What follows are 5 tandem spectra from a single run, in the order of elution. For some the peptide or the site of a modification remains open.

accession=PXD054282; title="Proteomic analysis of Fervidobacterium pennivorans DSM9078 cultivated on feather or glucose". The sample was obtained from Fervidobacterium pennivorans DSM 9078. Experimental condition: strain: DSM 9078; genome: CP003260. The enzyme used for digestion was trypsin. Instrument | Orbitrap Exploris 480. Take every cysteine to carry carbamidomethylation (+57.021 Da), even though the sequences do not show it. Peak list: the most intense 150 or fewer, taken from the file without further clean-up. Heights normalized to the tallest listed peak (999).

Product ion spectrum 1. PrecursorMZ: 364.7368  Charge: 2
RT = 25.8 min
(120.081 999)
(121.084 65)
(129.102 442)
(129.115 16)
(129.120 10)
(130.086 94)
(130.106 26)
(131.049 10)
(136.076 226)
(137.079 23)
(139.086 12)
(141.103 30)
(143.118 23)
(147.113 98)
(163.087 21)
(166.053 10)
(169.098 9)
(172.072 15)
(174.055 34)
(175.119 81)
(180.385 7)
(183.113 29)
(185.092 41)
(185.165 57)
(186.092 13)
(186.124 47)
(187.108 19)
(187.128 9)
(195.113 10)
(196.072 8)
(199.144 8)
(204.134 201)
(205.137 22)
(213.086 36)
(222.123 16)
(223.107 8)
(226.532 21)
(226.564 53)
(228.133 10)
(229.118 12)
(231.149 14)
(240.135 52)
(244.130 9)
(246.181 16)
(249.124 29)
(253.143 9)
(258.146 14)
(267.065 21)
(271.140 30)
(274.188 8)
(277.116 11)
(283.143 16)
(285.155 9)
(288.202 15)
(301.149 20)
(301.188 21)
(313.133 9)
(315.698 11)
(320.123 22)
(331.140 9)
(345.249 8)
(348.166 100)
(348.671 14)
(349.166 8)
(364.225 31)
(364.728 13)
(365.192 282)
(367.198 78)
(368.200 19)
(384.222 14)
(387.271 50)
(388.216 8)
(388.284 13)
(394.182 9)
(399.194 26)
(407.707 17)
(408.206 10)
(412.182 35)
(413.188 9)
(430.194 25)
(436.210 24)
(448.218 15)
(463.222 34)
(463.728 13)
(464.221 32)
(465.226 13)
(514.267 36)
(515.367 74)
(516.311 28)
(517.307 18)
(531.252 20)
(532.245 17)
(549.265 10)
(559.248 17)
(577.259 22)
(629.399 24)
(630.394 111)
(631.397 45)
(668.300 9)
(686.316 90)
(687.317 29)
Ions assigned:
mz,ion
147.113,y1+
246.181,y2+
345.249,y3+
516.311,y5+
629.399,y6+
384.222,b4+
129.102,y1-H2O+
130.086,y1-NH3+
367.198,b4-NH3+
185.165,a2+
368.200,b4-NH3+ isotope
Peptide call: VLGNVVK (75%)

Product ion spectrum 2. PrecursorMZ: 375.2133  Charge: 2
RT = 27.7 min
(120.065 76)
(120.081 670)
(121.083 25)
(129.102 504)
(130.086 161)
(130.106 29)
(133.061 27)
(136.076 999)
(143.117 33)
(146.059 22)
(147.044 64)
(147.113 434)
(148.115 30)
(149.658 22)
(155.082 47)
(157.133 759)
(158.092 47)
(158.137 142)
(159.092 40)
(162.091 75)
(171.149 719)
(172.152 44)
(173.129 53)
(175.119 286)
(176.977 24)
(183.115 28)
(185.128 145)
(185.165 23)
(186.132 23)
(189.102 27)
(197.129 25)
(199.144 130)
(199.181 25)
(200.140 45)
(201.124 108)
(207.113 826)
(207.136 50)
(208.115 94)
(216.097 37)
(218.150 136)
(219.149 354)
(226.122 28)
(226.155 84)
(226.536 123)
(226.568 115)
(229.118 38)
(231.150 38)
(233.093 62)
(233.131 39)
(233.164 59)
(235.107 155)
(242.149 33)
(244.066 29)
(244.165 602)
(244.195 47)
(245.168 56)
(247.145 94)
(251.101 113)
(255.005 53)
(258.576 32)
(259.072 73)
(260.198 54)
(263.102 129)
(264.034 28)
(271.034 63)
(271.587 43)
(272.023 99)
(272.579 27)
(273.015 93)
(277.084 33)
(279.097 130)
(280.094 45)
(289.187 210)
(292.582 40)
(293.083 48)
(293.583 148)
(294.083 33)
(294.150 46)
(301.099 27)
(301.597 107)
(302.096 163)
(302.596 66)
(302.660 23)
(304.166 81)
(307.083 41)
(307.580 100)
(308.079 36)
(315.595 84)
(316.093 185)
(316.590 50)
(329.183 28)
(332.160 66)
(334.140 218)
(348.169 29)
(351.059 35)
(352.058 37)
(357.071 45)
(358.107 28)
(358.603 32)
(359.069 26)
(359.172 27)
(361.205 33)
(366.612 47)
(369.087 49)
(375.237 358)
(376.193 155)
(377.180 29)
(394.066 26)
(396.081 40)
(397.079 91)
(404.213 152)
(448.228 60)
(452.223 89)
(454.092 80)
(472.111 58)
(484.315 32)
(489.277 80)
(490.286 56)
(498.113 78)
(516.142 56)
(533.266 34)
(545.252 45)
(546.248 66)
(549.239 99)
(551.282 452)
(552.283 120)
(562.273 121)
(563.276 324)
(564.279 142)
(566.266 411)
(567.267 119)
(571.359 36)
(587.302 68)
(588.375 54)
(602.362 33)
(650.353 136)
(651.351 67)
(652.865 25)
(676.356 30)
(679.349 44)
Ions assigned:
mz,ion
147.113,y1+
218.150,y2+
289.187,y3+
404.213,y4+
551.282,y5+
650.353,y6+
199.144,b2+
129.102,y1-H2O+
130.086,y1-NH3+
200.140,y2-H2O+
201.124,y2-NH3+
171.149,a2+
334.140,int FDA
120.081,imm(F)
121.083,imm(F) isotope
130.106,y1-H2O+ isotope
148.115,y1+ isotope
172.152,a2+ isotope
552.283,y5+ isotope
651.351,y6+ isotope
Peptide call: VVFDAAK (95%)
Cleavages seen: 6 of 6 | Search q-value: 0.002

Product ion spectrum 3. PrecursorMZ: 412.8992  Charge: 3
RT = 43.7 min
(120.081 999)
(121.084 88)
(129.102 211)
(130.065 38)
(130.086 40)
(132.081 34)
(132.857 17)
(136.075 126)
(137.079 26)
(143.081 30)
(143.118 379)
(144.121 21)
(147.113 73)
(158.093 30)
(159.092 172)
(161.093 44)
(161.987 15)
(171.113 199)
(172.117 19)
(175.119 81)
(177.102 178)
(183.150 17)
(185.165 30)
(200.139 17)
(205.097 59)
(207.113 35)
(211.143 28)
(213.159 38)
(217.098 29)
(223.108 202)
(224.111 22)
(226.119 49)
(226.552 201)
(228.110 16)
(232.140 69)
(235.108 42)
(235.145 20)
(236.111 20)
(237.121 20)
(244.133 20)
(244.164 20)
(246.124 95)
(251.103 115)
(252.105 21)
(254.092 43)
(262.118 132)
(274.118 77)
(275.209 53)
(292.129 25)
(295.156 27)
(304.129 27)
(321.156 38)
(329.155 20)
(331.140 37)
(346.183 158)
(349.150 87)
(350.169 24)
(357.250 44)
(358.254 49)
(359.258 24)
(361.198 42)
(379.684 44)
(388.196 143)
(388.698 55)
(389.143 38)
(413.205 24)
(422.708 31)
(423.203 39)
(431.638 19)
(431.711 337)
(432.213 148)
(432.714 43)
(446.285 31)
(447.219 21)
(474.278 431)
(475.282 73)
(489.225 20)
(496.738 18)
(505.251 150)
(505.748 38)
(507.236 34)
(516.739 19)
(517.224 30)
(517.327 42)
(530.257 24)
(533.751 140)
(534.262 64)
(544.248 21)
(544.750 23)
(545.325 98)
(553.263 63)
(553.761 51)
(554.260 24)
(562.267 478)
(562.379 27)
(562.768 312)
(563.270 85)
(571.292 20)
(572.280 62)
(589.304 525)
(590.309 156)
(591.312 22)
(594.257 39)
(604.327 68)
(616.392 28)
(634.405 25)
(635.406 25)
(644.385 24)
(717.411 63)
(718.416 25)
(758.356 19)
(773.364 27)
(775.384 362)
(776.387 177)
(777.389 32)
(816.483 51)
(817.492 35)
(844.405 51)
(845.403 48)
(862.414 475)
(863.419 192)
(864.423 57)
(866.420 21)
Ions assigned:
mz,ion
147.113,y1+
275.209,y2+
604.327,y5+
717.411,y6+
816.483,y7+
171.113,b2+
129.102,y1-H2O+
130.086,y1-NH3+
244.133,y4-H2O++
143.118,a2+
136.075,imm(Y)
137.079,imm(Y) isotope
144.121,a2+ isotope
172.117,b2+ isotope
718.416,y6+ isotope
817.492,y7+ isotope
Peptide call: GLSYVLVDDKK (60%)
Looks chimeric with: LGGFSWDKNGR [z=3] - y1+ 175.119, y2+ 232.140, y3+ 346.183, y4+ 474.278, y5+ 589.304, y6+ 775.384, y7+ 862.414

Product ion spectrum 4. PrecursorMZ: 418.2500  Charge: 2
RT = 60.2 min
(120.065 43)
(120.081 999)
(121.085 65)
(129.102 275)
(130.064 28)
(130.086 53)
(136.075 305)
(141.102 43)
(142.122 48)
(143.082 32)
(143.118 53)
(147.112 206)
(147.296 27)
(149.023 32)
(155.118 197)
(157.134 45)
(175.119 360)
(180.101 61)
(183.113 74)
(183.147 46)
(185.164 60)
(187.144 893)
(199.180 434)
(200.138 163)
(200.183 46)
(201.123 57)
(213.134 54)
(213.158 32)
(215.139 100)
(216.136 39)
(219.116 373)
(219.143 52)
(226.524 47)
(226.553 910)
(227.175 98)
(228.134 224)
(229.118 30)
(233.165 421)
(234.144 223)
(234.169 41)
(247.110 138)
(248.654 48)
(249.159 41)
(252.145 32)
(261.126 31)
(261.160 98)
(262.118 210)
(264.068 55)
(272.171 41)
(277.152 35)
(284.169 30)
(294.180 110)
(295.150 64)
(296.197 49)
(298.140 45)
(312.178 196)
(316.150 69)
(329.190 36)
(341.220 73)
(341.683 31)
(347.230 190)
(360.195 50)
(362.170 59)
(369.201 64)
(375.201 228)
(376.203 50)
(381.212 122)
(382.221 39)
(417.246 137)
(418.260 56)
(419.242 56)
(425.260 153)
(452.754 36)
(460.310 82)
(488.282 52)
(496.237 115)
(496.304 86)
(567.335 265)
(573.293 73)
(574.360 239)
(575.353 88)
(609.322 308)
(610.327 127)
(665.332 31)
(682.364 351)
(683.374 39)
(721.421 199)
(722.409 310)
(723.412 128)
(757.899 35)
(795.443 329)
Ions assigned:
mz,ion
147.112,y1+
294.180,y2+
381.212,y3+
496.237,y4+
609.322,y5+
722.409,y6+
227.175,b2+
129.102,y1-H2O+
130.086,y1-NH3+
277.152,y2-NH3+
199.180,a2+
298.140,int IDS-H2O
316.150,int IDS
120.081,imm(F)
121.085,imm(F) isotope
200.183,a2+ isotope
610.327,y5+ isotope
723.412,y6+ isotope
Peptide call: ILIDSFK (90%)
Cleavages seen: 6 of 6 | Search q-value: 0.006
Looks chimeric with: TIM(+15.99)VLDAAIHR [z=3] - y1+ 175.119, b2+ 215.139, y2+ 312.178, b3+ 362.170, y3+ 425.260, y5+ 567.335, y6+ 682.364, y7+ 795.443

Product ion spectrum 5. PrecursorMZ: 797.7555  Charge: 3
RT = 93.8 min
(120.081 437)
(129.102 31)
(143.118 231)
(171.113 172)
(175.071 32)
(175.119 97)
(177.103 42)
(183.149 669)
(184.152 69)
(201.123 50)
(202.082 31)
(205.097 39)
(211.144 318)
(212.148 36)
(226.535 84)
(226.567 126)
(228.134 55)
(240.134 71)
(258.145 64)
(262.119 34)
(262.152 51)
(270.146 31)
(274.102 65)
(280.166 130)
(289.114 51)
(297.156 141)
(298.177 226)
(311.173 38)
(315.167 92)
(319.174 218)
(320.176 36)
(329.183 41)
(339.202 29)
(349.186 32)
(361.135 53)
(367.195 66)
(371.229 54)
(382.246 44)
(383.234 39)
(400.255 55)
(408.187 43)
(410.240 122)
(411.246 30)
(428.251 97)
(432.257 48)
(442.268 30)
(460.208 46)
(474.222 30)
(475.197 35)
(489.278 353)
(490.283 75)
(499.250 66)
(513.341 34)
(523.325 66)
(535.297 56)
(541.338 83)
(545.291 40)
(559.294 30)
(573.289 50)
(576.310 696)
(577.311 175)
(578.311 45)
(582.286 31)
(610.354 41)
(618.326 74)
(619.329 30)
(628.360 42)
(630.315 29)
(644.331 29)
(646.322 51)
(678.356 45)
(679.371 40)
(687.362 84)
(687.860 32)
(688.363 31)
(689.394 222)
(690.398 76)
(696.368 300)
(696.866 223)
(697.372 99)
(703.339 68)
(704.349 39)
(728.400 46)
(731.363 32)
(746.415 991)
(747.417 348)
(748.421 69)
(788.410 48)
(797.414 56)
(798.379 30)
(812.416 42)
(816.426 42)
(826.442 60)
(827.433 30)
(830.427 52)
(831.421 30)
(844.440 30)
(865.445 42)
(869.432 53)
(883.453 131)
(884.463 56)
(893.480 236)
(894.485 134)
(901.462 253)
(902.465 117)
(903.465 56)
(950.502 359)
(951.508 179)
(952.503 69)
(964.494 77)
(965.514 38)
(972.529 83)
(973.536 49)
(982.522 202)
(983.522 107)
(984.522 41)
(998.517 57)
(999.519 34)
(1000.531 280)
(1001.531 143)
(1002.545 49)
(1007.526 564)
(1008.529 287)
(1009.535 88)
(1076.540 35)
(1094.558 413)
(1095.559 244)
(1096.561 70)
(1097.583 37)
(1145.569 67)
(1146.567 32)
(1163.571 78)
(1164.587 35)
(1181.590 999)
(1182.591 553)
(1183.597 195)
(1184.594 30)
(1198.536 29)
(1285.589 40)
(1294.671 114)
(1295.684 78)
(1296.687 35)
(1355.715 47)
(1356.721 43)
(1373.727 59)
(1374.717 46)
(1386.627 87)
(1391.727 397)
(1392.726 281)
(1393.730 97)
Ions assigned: -
Peptide call: unknown